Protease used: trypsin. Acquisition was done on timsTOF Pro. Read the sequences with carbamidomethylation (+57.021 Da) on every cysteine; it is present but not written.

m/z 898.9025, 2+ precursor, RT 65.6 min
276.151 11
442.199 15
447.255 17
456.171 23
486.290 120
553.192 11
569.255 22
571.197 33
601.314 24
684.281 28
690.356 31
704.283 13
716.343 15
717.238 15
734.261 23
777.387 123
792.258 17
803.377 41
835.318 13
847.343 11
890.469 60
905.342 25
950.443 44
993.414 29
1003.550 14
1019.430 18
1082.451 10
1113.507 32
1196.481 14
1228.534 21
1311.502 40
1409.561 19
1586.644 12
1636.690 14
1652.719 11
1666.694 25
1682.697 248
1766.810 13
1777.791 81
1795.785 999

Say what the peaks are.
276.151 [y2] | 486.290 [y4] | 601.314 [y5] | 716.343 [y6] | 803.377 [y7] | 950.443 [y8] | 1113.507 [y9] | 1228.534 [y10] | 1586.644 [y13] | 569.255 [b5] | 684.281 [b6] | 847.343 [b7] | 1311.502 [b11]

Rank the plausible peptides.
IPDDQDYFSDDPLEK, probability 99%

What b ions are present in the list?
b5, b6, b7 and b11.

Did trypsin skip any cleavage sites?
None were missed.